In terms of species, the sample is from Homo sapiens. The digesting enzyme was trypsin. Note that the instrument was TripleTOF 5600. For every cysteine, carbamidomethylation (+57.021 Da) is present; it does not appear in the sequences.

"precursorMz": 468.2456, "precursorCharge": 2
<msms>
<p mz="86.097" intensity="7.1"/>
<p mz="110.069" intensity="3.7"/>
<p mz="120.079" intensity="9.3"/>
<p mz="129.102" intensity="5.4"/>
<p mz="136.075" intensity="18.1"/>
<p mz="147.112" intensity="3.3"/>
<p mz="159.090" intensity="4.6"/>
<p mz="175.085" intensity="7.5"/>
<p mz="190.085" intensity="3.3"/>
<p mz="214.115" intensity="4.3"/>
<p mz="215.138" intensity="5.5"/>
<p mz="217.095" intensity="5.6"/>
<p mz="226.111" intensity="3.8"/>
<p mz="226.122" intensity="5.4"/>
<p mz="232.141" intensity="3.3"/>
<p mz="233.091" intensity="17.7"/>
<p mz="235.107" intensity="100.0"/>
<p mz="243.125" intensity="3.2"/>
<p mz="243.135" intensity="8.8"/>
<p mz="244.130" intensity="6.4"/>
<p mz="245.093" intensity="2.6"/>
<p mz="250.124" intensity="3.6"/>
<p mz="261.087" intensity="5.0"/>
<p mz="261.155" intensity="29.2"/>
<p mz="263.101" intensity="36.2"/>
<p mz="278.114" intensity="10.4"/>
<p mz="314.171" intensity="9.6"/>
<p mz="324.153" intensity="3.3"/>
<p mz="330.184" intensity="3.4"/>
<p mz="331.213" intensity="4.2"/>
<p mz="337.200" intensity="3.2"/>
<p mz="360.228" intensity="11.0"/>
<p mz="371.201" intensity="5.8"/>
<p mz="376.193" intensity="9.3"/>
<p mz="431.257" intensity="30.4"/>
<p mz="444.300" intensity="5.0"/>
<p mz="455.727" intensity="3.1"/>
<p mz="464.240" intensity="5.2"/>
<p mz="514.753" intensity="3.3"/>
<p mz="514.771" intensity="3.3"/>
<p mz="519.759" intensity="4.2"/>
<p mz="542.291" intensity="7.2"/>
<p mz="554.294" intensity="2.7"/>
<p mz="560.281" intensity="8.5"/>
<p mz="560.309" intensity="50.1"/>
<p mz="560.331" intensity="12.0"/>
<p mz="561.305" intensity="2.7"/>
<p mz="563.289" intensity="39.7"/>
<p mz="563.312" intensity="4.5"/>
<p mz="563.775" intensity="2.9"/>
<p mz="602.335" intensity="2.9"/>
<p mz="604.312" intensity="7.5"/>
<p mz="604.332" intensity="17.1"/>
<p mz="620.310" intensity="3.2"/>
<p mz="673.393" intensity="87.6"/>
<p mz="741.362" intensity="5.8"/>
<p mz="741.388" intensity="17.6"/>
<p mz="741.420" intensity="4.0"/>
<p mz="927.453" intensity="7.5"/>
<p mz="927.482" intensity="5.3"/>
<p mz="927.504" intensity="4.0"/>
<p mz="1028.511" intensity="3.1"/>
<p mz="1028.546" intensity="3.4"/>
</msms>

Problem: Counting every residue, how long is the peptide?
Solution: Number of residues: 8.

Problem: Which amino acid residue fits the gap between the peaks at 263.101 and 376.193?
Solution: Gap of 113.092 observed, consistent with residue mass 113.084 for leucine or isoleucine (L/I).

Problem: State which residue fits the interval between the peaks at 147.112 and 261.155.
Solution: Delta = 114.043; match: asparagine (N) (residue mass 114.043).

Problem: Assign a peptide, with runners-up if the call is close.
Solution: DFLEAVNK
Posterior probability: 99%
Next best: none in contention

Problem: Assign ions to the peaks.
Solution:
147.112 → y1
261.155 → y2
360.228 → y3
431.257 → y4
560.309 → y5
673.393 → y6
337.200 → y6(2+)
263.101 → b2
376.193 → b3
129.102 → y1-H2O
244.130 → y2-NH3
542.291 → y5-H2O
245.093 → b2-H2O
235.107 → a2
243.135 → LE internal
314.171 → LEA internal
86.097 → immonium L/I
120.079 → immonium F

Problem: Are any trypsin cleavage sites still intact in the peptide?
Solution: No, none.

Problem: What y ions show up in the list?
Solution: y1, y2, y3, y4, y5 and y6.

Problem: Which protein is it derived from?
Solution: 26S proteasome regulatory subunit 7 (PSMC2, P35998), residues 408 to 415.